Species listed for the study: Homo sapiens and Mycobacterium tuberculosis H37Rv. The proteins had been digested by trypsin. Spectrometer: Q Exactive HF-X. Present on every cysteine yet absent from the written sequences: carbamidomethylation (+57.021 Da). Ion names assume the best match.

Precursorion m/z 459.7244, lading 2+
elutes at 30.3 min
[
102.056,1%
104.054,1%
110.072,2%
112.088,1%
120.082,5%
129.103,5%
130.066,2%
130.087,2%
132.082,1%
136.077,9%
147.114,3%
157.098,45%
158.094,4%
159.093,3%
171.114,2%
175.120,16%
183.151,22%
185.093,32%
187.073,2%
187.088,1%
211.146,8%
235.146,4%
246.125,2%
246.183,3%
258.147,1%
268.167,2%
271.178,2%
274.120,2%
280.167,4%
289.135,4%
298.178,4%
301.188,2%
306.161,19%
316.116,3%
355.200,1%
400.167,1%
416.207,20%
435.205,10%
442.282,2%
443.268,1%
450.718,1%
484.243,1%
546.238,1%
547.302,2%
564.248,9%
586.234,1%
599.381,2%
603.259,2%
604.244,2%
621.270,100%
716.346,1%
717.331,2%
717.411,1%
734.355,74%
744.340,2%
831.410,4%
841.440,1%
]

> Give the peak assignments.
175.12 y(1)
306.16 y(2)
435.21 y(3)
564.25 y(4)
621.27 y(5)
734.36 y(6)
831.41 y(7)
416.21 y(7)^2
185.09 b(2)
298.18 b(3)
355.20 b(4)
484.24 b(5)
158.09 y(1)-17
289.14 y(2)-17
546.24 y(4)-18
603.26 y(5)-18
604.24 y(5)-17
716.35 y(6)-18
717.33 y(6)-17
280.17 b(3)-18
157.10 a(2)
450.72 precursor-18^2
171.11 internal LG
183.15 internal PL-28
187.07 internal GE
211.15 internal PL
268.17 internal PLG
316.12 internal GEE
102.06 Imm-E
104.05 Imm-M
112.09 Imm-R-17

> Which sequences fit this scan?
SPLGEEMR
Probability: 99%
Also possible: nothing close

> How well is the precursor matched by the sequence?
m/z calculated: 459.7211. Resulting error: +7.2 ppm.

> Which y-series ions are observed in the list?
y1, y2, y3, y4, y5, y6 and y7.

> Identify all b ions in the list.
b2, b3, b4 and b5.

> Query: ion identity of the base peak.
It is y(5) at m/z 621.270: the last 5 residues (GEEMR), charge 1+.